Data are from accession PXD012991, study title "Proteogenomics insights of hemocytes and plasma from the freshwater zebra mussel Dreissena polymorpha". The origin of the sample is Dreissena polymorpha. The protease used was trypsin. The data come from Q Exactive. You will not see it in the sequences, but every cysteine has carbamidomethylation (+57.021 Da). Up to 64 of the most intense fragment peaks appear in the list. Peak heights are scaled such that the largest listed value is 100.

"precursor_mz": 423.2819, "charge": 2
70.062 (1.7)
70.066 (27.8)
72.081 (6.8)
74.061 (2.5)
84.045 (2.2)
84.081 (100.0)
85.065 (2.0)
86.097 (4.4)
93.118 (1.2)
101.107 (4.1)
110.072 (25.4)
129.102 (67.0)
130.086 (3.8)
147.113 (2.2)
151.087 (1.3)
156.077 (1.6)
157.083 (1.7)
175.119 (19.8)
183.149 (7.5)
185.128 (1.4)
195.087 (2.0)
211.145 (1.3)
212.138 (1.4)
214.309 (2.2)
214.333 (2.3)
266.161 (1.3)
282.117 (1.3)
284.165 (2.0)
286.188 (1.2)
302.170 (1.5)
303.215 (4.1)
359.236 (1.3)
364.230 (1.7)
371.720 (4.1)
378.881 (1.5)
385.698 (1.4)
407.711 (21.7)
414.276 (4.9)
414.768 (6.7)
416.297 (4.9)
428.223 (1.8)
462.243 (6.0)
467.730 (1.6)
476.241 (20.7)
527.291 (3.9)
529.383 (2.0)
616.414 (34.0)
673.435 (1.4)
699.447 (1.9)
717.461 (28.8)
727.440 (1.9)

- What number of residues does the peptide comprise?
  The peptide has 7 residues.

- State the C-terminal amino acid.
  That is arginine (R).

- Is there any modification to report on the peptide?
  No modifications to list.

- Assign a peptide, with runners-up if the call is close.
  KTSLLKR, very likely, 85%; alternatively KTSIIKR, long shot, 15%
Leucine and isoleucine cannot be told apart here.

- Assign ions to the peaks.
  imm(K-NH3) (84.081) | y5 (616.414) | y6 (717.461) | y1 (175.119) | precursor-NH3^2+ (414.768) | precursor-H2O^2+ (414.276) | y3 (416.297) | imm(L/I) (86.097) | a1 (101.107) | y2 (303.215) | imm(T) (74.061) | y4 (529.383) | y6-H2O (699.447) | internal TSL (302.170) | b2-H2O (212.138) | y6^2+ (359.236) | y2-NH3 (286.188)

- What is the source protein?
  Arp2/3 complex 34 kDa subunit (DPMN_062582, A0A9D4C9Z3), residues 112 to 118; it is shared, with other genes numbering 1.